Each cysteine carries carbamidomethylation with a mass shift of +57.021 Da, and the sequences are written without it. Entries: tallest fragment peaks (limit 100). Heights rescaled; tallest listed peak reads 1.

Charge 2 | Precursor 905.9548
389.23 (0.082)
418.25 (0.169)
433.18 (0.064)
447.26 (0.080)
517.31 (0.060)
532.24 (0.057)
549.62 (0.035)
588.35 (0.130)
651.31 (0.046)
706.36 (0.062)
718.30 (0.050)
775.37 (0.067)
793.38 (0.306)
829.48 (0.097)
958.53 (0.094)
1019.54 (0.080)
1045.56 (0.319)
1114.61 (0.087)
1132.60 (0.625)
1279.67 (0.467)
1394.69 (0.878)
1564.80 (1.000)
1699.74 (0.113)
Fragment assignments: y4 at 418.25, y5 +V at 517.31, y6 +A at 588.35, y8 +QL at 829.48, y9 +E at 958.53, y10 +S at 1045.56, y11 +S at 1132.60, y12 +F at 1279.67, y13 +D at 1394.69, y15 +GL at 1564.80, b5 at 532.24, y11-H2O at 1114.61
Proposed peptide: VM(+15.99)GLDFSSEQLAVAATR - confident, 99%
Mods: oxidation on M2; Calculated monoisotopic mass: 1809.8931 Da; Error: +1.1 ppm; Protein match: 2-phytyl-1,4-beta-naphthoquinone methyltransferase, chloroplastic (MENG, Q3ED65); Precursor neutral mass: 1809.895 Da

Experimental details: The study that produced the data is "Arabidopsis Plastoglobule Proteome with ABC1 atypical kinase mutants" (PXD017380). The biological material was derived from Arabidopsis thaliana. Conditions of this sample: strain: Col-0; time: 2.5 weeks growth; medium: soil, 16 hour photoperiod. The digesting enzyme was trypsin. Data acquired on Q Exactive.